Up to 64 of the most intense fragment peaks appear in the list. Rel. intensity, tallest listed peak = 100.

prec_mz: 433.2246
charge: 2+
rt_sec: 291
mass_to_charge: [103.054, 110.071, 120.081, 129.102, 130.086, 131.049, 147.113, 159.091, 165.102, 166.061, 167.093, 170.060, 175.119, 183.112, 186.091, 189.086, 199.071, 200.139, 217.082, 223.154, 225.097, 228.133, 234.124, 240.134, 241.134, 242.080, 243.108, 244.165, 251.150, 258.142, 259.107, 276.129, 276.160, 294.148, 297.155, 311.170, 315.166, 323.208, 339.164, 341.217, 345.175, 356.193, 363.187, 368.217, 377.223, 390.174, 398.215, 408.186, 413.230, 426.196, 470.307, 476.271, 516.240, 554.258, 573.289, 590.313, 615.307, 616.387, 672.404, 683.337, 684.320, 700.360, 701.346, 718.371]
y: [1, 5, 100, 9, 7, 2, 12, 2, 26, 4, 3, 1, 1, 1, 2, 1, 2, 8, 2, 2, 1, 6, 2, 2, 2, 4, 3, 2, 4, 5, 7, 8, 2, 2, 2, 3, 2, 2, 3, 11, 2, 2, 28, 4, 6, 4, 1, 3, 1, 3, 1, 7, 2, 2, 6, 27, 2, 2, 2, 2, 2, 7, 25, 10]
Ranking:
- FQNISEK 99%
Mods: none
Matched intensity: 68%
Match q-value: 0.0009
Observed mass: 864.435 Da
Residues the ladder does not order: S5-E6
Peak annotations: {"147.113": "y1", "363.187": "y3", "476.271": "y4", "590.313": "y5", "718.371": "y6", "390.174": "b3", "129.102": "y1-H2O", "130.086": "y1-NH3", "258.142": "y2-H2O", "345.175": "y3-H2O", "573.289": "y5-NH3", "700.360": "y6-H2O", "701.346": "y6-NH3", "259.107": "b2-NH3", "189.086": "SE-CO internal", "199.071": "SE-H2O internal", "200.139": "NI-CO internal", "217.082": "SE internal", "228.133": "NI internal", "243.108": "QN internal", "297.155": "NIS-H2O internal", "315.166": "NIS internal", "356.193": "QNI internal", "120.081": "Imm-F"}

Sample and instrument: The digesting enzyme was trypsin. The instrument used was Orbitrap Fusion Lumos.